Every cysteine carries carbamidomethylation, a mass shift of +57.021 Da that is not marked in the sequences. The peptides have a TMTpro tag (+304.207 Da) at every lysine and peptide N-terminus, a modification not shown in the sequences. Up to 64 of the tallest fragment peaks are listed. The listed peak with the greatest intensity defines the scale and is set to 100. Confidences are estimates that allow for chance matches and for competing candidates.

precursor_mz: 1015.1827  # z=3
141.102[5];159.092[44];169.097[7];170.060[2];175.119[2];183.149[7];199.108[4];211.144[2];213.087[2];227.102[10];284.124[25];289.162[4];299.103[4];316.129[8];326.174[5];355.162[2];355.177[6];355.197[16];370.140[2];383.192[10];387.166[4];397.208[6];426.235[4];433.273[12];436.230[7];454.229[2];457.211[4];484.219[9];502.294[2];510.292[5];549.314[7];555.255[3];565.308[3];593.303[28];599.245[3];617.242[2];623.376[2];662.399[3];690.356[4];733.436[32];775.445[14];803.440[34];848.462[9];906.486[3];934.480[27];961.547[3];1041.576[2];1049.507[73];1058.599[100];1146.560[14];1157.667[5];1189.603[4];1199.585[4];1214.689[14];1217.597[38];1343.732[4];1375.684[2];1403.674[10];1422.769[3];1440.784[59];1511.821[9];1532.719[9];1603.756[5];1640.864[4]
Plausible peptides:
1. QCPIMDPAWEAPEGVPIDAIIFGGR	99%
Elemental formula: C131[13C]7H212N32[15N]2O39S2
Precursor error: -0.2 ppm
Bonds covered: 23 of 24
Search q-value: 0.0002
Measured neutral mass: 3042.526 Da
Fragment ions: 141.102 -> int(PA-CO), 159.092 -> W immonium, 169.097 -> int(PA), 175.119 -> y1, 183.149 -> int(PI-CO), 199.108 -> int(PE-CO), 211.144 -> int(PI), 213.087 -> int(DP), 227.102 -> int(PE), 284.124 -> int(DPA), 289.162 -> y3, 316.129 -> int(WE), 355.162 -> int(APEG), 355.177 -> int(PAW), 383.192 -> int(PEGV), 387.166 -> int(AWE), 397.208 -> int(PIDA), 433.273 -> b1, 436.230 -> y4, 457.211 -> int(PIMD), 484.219 -> int(PAWE), 510.292 -> int(PIDAI), 549.314 -> y5, 555.255 -> int(PAWEA), 565.308 -> a2, 593.303 -> b2, 623.376 -> int(PIDAII), 662.399 -> y6, 690.356 -> b3, 733.436 -> y7, 775.445 -> a4, 803.440 -> b4, 848.462 -> y8, 906.486 -> a5, 934.480 -> b5, 961.547 -> y9, 1041.576 -> y10-NH3, 1049.507 -> b6, 1058.599 -> y10, 1146.560 -> b7, 1157.667 -> y11, 1189.603 -> a8, 1199.585 -> b8-H2O, 1214.689 -> y12, 1217.597 -> b8, 1343.732 -> y13, 1375.684 -> a9, 1403.674 -> b9, 1422.769 -> y14-H2O, 1440.784 -> y14, 1511.821 -> y15, 1532.719 -> b10, 1603.756 -> b11, 1640.864 -> y16

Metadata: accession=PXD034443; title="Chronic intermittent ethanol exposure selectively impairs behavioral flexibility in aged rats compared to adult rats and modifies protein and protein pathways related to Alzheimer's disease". Derived from Rattus norvegicus. The sample: material: hippocampus; time: aged (70 weeks old at start); tmt mix: ethanol gavage and water gavage rats; fraction: 1. Proteolytic enzyme: trypsin. Data were collected on Q Exactive HF.